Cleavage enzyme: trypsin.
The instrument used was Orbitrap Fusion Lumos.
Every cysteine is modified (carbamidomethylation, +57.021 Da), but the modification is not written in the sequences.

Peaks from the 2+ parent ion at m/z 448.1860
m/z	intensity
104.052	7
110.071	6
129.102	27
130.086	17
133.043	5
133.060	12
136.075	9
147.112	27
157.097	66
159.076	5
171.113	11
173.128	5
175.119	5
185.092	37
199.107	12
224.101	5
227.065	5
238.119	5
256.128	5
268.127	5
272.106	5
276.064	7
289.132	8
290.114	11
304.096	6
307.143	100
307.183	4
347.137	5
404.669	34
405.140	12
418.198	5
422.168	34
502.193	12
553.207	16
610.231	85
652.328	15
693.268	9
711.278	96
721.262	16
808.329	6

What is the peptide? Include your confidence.
SPTGMDCK
P(correct): 99%

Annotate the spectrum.
104.052 -> imm M | 129.102 -> y1-H2O | 130.086 -> y1-NH3 | 133.043 -> imm C(cam) | 147.112 -> y1 | 157.097 -> a2 | 159.076 -> int. TG | 171.113 -> int. PT-CO | 185.092 -> b2 | 199.107 -> int. PT | 238.119 -> int. PTG-H2O | 256.128 -> int. PTG | 268.127 -> b3-H2O | 276.064 -> int. DC | 289.132 -> y2-H2O | 290.114 -> y2-NH3 | 304.096 -> int. GMD | 307.143 -> y2 | 347.137 -> y6-H2O^2+ | 404.669 -> y7^2+ | 405.140 -> y3-NH3 | 422.168 -> y3 | 502.193 -> int. PTGMD | 553.207 -> y4 | 610.231 -> y5 | 693.268 -> y6-H2O | 711.278 -> y6 | 808.329 -> y7

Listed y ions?
y1, y2, y3, y4, y5, y6 and y7.

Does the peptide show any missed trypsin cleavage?
It has none.